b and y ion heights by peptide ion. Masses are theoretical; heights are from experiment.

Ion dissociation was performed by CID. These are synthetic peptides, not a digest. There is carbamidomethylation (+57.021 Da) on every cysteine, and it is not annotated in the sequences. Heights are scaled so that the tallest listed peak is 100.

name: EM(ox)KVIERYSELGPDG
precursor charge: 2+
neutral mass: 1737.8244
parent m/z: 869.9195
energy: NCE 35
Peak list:
mz:288.119 int:17 y3
mz:345.140 int:24 y4
mz:458.225 int:17 y5
mz:504.249 int:4 b4
mz:587.267 int:4 y6
mz:617.333 int:2 b5
mz:674.299 int:7 y7
mz:697.853 int:9 b11++
mz:726.364 int:7 b12++
mz:731.880 int:17 y13++
mz:746.375 int:2 b6
mz:774.890 int:4 b13++
mz:805.398 int:22 y14++
mz:832.403 int:100 b14++
mz:902.476 int:7 b7
mz:993.464 int:15 y9
mz:1065.540 int:7 b8
mz:1122.506 int:22 y10
mz:1152.572 int:9 b9
mz:1235.590 int:30 y11
mz:1281.614 int:24 b10
mz:1334.659 int:15 y12
mz:1394.698 int:33 b11
mz:1451.720 int:15 b12
mz:1462.754 int:4 y13
END

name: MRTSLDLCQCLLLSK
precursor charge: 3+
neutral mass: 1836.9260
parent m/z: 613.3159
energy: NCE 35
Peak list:
mz:234.145 int:36 y2
mz:288.149 int:4 b2
mz:347.229 int:52 y3
mz:352.673 int:4 b6++
mz:367.217 int:7 y6++
mz:389.197 int:4 b3
mz:409.215 int:20 b7++
mz:431.247 int:9 y7++
mz:460.313 int:29 y4
mz:476.229 int:5 b4
mz:489.231 int:34 b8++
mz:511.262 int:48 y8++
mz:553.260 int:29 b9++
mz:567.804 int:23 y9++
mz:573.397 int:23 y5
mz:589.313 int:14 b5
mz:625.318 int:4 y10++
mz:633.275 int:18 b10++
mz:681.860 int:4 y11++
mz:689.817 int:32 b11++
mz:704.340 int:25 b6
mz:725.376 int:2 y12++
mz:733.428 int:41 y6
mz:746.359 int:71 b12++
mz:775.899 int:4 y13++
mz:802.901 int:100 b13++
mz:817.424 int:30 b7
mz:846.418 int:48 b14++
mz:853.950 int:4 y14++
mz:861.486 int:54 y7
mz:977.454 int:9 b8
mz:1021.517 int:12 y8
mz:1105.513 int:4 b9
END

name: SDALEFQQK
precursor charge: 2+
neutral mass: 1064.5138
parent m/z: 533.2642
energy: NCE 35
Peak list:
mz:203.066 int:12 b2
mz:274.103 int:44 b3
mz:275.171 int:10 y2
mz:387.187 int:29 b4
mz:396.716 int:2 y6++
mz:403.230 int:16 y3
mz:432.235 int:17 y7++
mz:489.748 int:2 y8++
mz:516.230 int:43 b5
mz:550.298 int:73 y4
mz:663.298 int:14 b6
mz:679.341 int:100 y5
mz:791.357 int:10 b7
mz:792.425 int:39 y6
mz:863.462 int:24 y7
mz:919.416 int:18 b8
END

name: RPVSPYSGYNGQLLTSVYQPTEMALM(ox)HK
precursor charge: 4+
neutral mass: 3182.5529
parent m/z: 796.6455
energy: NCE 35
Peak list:
mz:254.161 int:1 b2
mz:284.172 int:2 y2
mz:292.475 int:1 y7+++
mz:308.168 int:1 y5++
mz:326.158 int:2 y8+++
mz:353.230 int:14 b3
mz:394.208 int:1 b7++
mz:422.719 int:3 b8++
mz:438.209 int:2 y7++
mz:440.262 int:5 b4
mz:488.733 int:2 y8++
mz:504.251 int:9 b9++
mz:517.583 int:1 y13+++
mz:537.314 int:6 b5
mz:544.291 int:2 y4
mz:551.265 int:2 y14+++
mz:561.272 int:13 b10++
mz:588.960 int:2 y15+++
mz:589.783 int:9 b11++
mz:601.289 int:5 y10++
mz:615.328 int:2 y5
mz:653.812 int:31 b12++
mz:669.341 int:4 y17+++
mz:682.820 int:37 y11++
mz:688.348 int:9 y18+++
mz:700.378 int:10 b6
mz:710.354 int:62 b13++
mz:726.362 int:10 y19+++
mz:732.355 int:20 y12++
mz:746.369 int:6 y6
mz:766.896 int:45 b14++
mz:775.871 int:43 y13++
mz:780.717 int:8 y20+++
mz:787.410 int:36 b7
mz:817.420 int:15 b15++
mz:826.395 int:75 y14++
mz:828.735 int:6 y22+++
mz:844.431 int:15 b8
mz:860.936 int:4 b16++
mz:875.411 int:4 y7
mz:882.937 int:100 y15++
mz:910.471 int:8 b17++
mz:915.440 int:7 y24+++
mz:939.479 int:52 y16++
mz:944.451 int:5 y25+++
mz:976.459 int:4 y8
mz:977.474 int:4 y26+++
mz:992.002 int:6 b18++
mz:1003.508 int:13 y17++
mz:1007.495 int:10 b9
mz:1009.825 int:5 y27+++
mz:1013.156 int:18 b27+++
mz:1032.019 int:23 y18++
mz:1056.031 int:4 b19++
mz:1073.512 int:13 y9
mz:1089.040 int:20 y19++
mz:1121.537 int:5 b10
mz:1170.572 int:4 y20++
mz:1178.559 int:2 b11
mz:1201.570 int:2 y10
mz:1242.599 int:3 y22++
mz:1306.617 int:3 b12
mz:1364.634 int:1 y11
mz:1419.702 int:1 b13
END

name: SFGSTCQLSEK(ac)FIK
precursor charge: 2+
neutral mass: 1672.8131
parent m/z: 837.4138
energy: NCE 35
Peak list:
mz:260.197 int:3 y2
mz:292.129 int:3 b3
mz:379.161 int:3 b4
mz:407.265 int:18 y3
mz:480.209 int:3 b5
mz:517.798 int:1 y8++
mz:577.371 int:27 y4
mz:597.813 int:7 y9++
mz:634.285 int:2 b11++
mz:640.240 int:2 b6
mz:648.337 int:7 y10++
mz:691.853 int:9 y11++
mz:706.413 int:27 y5
mz:707.819 int:9 b12++
mz:720.364 int:53 y12++
mz:764.361 int:1 b13++
mz:768.298 int:6 b7
mz:793.445 int:100 y6
mz:793.898 int:20 y13++
mz:881.382 int:15 b8
mz:906.529 int:44 y7
mz:968.414 int:5 b9
mz:1034.588 int:31 y8
mz:1097.457 int:8 b10
mz:1194.619 int:42 y9
mz:1267.562 int:13 b11
mz:1295.666 int:23 y10
mz:1382.698 int:5 y11
mz:1414.631 int:9 b12
mz:1439.720 int:14 y12
mz:1527.715 int:19 b13
END

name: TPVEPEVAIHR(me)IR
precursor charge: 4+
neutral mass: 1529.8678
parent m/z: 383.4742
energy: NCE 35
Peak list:
mz:175.119 int:3 y1
mz:199.108 int:5 b2
mz:229.664 int:4 y3++
mz:236.826 int:1 y5+++
mz:260.505 int:12 y6+++
mz:288.203 int:2 y2
mz:293.528 int:35 y7+++
mz:298.176 int:16 b3
mz:336.542 int:2 y8+++
mz:354.735 int:52 y5++
mz:368.893 int:26 y9+++
mz:390.254 int:62 y6++
mz:427.219 int:23 b4
mz:439.788 int:100 y7++
mz:444.930 int:8 y11+++
mz:452.926 int:1 b12+++
mz:458.320 int:1 y3
mz:477.281 int:15 y12+++
mz:504.309 int:4 y8++
mz:524.271 int:12 b5
mz:537.285 int:1 b10++
mz:552.835 int:8 y9++
mz:653.314 int:30 b6
mz:752.383 int:5 b7
END

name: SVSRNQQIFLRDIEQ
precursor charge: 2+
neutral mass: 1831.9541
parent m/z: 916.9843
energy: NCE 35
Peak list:
mz:430.241 int:2 b4
mz:544.284 int:2 b5
mz:645.346 int:2 y10++
mz:660.331 int:5 y5
mz:665.373 int:12 b11++
mz:672.342 int:3 b6
mz:702.367 int:2 y11++
mz:722.886 int:100 b12++
mz:773.415 int:7 y6
mz:779.428 int:5 b13++
mz:780.418 int:4 y12++
mz:800.401 int:7 b7
mz:823.934 int:3 y13++
mz:843.950 int:58 b14++
mz:873.468 int:3 y14++
mz:1033.568 int:7 y8
mz:1060.553 int:11 b9
mz:1161.626 int:3 y9
mz:1173.637 int:8 b10
mz:1289.685 int:4 y10
mz:1403.728 int:8 y11
END

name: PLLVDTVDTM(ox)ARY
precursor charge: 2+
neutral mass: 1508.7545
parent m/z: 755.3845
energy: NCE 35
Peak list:
mz:324.228 int:30 b3
mz:338.182 int:5 y2
mz:386.668 int:8 y6++
mz:409.219 int:12 y3
mz:423.297 int:25 b4
mz:436.203 int:2 y7++
mz:538.324 int:43 b5
mz:544.240 int:8 y9++
mz:556.255 int:27 y4
mz:593.774 int:8 y10++
mz:639.371 int:35 b6
mz:650.316 int:12 y11++
mz:657.302 int:38 y5
mz:664.848 int:45 b12++
mz:706.858 int:15 y12++
mz:738.440 int:100 b7
mz:772.329 int:43 y6
mz:853.467 int:25 b8
mz:871.398 int:32 y7
mz:954.514 int:8 b9
mz:972.445 int:50 y8
mz:1087.472 int:88 y9
mz:1101.550 int:5 b10
mz:1172.587 int:5 b11
mz:1186.541 int:52 y10
mz:1299.625 int:38 y11
END

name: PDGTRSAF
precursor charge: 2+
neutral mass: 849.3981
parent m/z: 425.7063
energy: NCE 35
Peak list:
mz:166.086 int:42 y1
mz:213.087 int:35 b2
mz:237.123 int:5 y2
mz:240.632 int:2 y4++
mz:264.132 int:1 b5++
mz:270.108 int:6 b3
mz:307.648 int:5 b6++
mz:319.666 int:4 y6++
mz:324.155 int:4 y3
mz:343.167 int:56 b7++
mz:371.156 int:9 b4
mz:377.180 int:6 y7++
mz:480.257 int:11 y4
mz:527.257 int:7 b5
mz:581.304 int:9 y5
mz:614.289 int:3 b6
mz:638.326 int:100 y6
mz:685.326 int:40 b7
mz:753.353 int:56 y7
END

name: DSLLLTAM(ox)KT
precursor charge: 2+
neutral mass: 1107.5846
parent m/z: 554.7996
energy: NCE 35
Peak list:
mz:248.160 int:14 y2
mz:316.150 int:41 b3
mz:395.196 int:14 y3
mz:429.234 int:59 b4
mz:453.770 int:18 y8++
mz:466.233 int:32 y4
mz:495.270 int:23 b9++
mz:497.286 int:9 y9++
mz:542.318 int:50 b5
mz:567.281 int:91 y5
mz:643.366 int:36 b6
mz:680.365 int:100 y6
mz:714.403 int:9 b7
mz:793.449 int:41 y7
mz:861.439 int:27 b8
mz:906.533 int:5 y8
mz:989.534 int:27 b9
END

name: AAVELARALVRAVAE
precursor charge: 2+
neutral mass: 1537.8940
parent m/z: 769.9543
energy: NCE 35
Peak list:
mz:242.150 int:4 b3
mz:356.211 int:4 b7++
mz:371.193 int:7 b4
mz:391.730 int:2 b8++
mz:448.272 int:5 b9++
mz:484.277 int:9 b5
mz:492.801 int:4 y9++
mz:497.806 int:14 b10++
mz:528.320 int:12 y10++
mz:545.304 int:21 y5
mz:555.314 int:11 b6
mz:575.856 int:74 b11++
mz:584.862 int:100 y11++
mz:611.375 int:23 b12++
mz:644.373 int:21 y6
mz:649.383 int:9 y12++
mz:660.909 int:37 b13++
mz:696.428 int:72 b14++
mz:698.917 int:14 y13++
mz:711.415 int:30 b7
mz:734.436 int:11 y14++
mz:757.457 int:12 y7
mz:782.452 int:14 b8
mz:828.494 int:56 y8
mz:895.536 int:53 b9
mz:984.595 int:4 y9
mz:994.604 int:33 b10
mz:1055.632 int:4 y10
mz:1150.705 int:2 b11
mz:1391.848 int:4 b14
END